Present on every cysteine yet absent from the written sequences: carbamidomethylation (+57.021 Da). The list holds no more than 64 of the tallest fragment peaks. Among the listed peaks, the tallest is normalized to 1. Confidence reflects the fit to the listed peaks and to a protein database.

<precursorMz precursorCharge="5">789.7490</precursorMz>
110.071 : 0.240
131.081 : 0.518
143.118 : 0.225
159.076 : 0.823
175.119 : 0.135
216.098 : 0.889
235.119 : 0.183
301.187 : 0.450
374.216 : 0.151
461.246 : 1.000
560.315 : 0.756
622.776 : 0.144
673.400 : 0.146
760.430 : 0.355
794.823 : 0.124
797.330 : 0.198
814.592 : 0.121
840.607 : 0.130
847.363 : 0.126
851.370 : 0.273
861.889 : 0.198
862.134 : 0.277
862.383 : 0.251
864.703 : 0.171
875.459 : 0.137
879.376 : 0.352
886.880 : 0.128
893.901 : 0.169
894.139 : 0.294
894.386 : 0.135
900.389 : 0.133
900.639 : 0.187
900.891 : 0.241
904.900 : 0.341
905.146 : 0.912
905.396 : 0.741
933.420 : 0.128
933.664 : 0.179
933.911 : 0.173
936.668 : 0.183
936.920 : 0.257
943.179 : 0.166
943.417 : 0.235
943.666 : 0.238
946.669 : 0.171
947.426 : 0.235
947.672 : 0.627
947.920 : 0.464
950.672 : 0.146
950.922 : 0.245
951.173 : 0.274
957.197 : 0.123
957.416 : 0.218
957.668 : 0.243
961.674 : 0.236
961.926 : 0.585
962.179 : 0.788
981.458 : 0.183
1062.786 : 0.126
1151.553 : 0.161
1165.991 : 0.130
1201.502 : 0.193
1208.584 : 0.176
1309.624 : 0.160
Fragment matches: {"175.12": "y1 +R", "374.22": "y3 +AQ", "461.25": "y4 +S", "560.32": "y5 +V", "673.40": "y6 +L", "760.43": "y7 +S", "875.46": "y8 +D", "622.78": "y11++ +TE[+37.9469]T", "794.82": "y14++ +DND", "851.37": "y15++ +L", "1165.99": "y22++", "1201.50": "y23++ +A", "879.38": "y25+++ +PH", "159.08": "b2 +TG", "216.10": "b3 +G", "1309.62": "b13", "131.08": "a2", "110.07": "immonium H"}
Plausible peptides:
- TGGIGDSRPPSFHPHAGGGSQENLDNDTETDSLVSAQR plus a calcium ion in place of two protons (+37.947 Da), site not determined, 40%
Precursor neutral mass: 3943.709 Da

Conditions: The origin of the sample is Homo sapiens. The sample: strain: HEK293; material: immunoprecipitated FLAG-DVL3 gel band from cells; genotype: FLAG-DVL3 overexpression; extract: TiO2 phosphopeptide enrichment; method: nanoLC-MS/MS DDA HCD, 65 min gradient. Proteins were digested with trypsin. Which fragmentation method? HCD.